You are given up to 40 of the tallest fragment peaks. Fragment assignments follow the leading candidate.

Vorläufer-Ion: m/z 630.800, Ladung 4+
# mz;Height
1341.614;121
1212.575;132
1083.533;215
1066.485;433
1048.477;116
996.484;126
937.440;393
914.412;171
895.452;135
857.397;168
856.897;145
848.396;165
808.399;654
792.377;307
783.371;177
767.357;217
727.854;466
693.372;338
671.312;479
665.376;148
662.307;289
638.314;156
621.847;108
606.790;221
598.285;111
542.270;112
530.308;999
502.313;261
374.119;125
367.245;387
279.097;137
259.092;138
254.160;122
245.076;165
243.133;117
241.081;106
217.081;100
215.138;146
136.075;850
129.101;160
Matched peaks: 129.101 (y1-H2O); 136.075 (Y immonium); 215.138 (internal-EI-CO); 217.081 (internal-ES); 241.081 (internal-EE-H2O); 243.133 (internal-EI); 245.076 (internal-DE); 254.160 (b2); 259.092 (internal-EE); 279.097 (internal-YD); 367.245 (b3); 374.119 (internal-DEE); 502.313 (a4); 530.308 (b4); 542.270 (y9²⁺); 606.790 (y10²⁺); 638.314 (y5); 662.307 (y11-H2O²⁺); 665.376 (a5); 671.312 (y11²⁺); 693.372 (b5); 727.854 (y12²⁺); 767.357 (y6); 783.371 (y13-H2O²⁺); 792.377 (y13²⁺); 808.399 (b6); 856.897 (y14²⁺); 857.397 (y14²⁺ 13C); 895.452 (y7); 914.412 (y15²⁺); 937.440 (b7); 1048.477 (b8-H2O); 1066.485 (b8); 1083.533 (y9); 1212.575 (y10); 1341.614 (y11)
Peptide call: RPIYYDEEIEESTKETFNEK
Posterior probability: 99%
Monoisotopic mass: 2519.1704 Da
Share of listed intensity explained: 95%
Bond coverage: 13 of 19
Observed mass: 2519.171 Da

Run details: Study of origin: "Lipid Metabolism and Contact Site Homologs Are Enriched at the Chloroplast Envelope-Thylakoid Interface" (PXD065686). In terms of species, the sample is from Lathyrus oleraceus. The protease used was trypsin. Source instrument: Orbitrap Eclipse.